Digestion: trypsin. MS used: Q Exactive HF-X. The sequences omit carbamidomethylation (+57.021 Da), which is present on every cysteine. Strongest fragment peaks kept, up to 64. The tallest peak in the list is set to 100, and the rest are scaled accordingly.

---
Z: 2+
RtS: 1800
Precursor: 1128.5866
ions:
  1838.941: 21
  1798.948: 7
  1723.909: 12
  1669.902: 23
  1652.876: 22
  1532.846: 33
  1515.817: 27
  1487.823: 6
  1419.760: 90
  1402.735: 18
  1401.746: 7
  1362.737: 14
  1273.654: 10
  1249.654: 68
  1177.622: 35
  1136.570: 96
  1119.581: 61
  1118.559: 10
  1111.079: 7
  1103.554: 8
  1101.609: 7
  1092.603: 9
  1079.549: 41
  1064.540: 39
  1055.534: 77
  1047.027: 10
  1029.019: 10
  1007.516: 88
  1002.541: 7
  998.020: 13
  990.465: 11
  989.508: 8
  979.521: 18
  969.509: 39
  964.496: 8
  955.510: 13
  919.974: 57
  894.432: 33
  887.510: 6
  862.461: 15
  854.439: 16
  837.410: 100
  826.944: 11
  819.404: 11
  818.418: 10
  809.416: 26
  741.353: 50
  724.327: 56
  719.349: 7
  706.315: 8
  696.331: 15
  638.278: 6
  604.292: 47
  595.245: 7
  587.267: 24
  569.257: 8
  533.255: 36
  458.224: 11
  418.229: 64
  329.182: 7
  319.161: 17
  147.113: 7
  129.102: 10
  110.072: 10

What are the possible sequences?
KAEEEHLGILGPQLHADVGDK, 99%

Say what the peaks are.
837.410 [b7+], 1136.570 [y11+], 1419.760 [y14+], 1007.516 [b9+], 1055.534 [b20++], 1249.654 [y12+], 418.229 [y4+], 1119.581 [prec-H2O++], 919.974 [b17++], 724.327 [b6+], 741.353 [y7+], 604.292 [y6+], 1079.549 [y10+], 969.509 [b18++], 1064.540 [y20++], 533.255 [y5+], 1177.622 [b11+], 1532.846 [y15+], 894.432 [b8+], 1515.817 [b14+], 809.416 [a7+], 587.267 [b5+], 1669.902 [y16+], 1652.876 [b15+], 1838.941 [b17+], 979.521 [a9+], 1402.735 [b13+], 319.161 [y3+], 854.439 [y8+], 696.331 [a6+], 862.461 [b16++], 1362.737 [y13+], 998.020 [b19++], 1723.909 [b16+], 819.404 [b7-H2O+], 458.224 [b4+], 826.944 [b15++], 129.102 [y1-H2O+], 110.072 [imm H], 1047.027 [b20-NH3++], 1029.019 [y19++], 1118.559 [y11-H2O+], 569.257 [b5-H2O+], 964.496 [y18++], 989.508 [b9-H2O+], 706.315 [b6-H2O+], 329.182 [b3+], 147.113 [y1+], 1798.948 [y17+], 1401.746 [y14-H2O+], 1487.823 [a14+]

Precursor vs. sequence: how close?
Theoretical m/z = 1128.5846, thus error = +1.8 ppm.

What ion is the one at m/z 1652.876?
The ion at m/z 1652.876 is b15+, corresponding to the first 15 residues (KAEEEHLGILGPQLH), charge 1+.